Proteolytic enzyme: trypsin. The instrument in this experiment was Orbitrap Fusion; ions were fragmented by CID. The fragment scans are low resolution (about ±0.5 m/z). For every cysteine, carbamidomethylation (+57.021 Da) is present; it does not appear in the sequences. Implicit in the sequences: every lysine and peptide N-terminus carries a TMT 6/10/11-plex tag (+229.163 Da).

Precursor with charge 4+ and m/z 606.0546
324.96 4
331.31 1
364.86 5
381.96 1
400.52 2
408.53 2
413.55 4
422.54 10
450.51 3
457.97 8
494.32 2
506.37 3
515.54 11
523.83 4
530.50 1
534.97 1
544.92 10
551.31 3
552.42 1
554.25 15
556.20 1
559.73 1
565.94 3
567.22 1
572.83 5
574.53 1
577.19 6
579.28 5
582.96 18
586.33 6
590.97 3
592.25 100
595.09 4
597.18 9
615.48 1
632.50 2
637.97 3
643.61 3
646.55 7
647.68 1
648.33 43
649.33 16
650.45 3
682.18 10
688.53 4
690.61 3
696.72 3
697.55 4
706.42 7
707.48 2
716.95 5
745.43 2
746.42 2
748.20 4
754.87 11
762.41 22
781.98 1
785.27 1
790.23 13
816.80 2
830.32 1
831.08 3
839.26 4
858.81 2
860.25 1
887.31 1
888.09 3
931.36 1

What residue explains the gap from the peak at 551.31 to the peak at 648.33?
They sit 97.02 apart, and that matches proline (P) (residue mass 97.05).

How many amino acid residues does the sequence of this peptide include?
It has 19 residues.

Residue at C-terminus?
Arginine (R).

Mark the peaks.
592.25	b13+++
648.33	y6
762.41	y7
649.33	y6 isotope
554.25	b12+++
790.23	y14++
515.54	b7++
422.54	b5++
682.18	b10++
597.18	b8++
646.55	b9++
706.42	b4
506.37	b2
551.31	y5
565.94	y10++
494.32	y4
707.48	b4 isotope
552.42	y5 isotope

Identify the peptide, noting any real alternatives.
YLVTHADYVACHNPGYVGR
Conf.: confident, 99%

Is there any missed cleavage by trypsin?
Zero.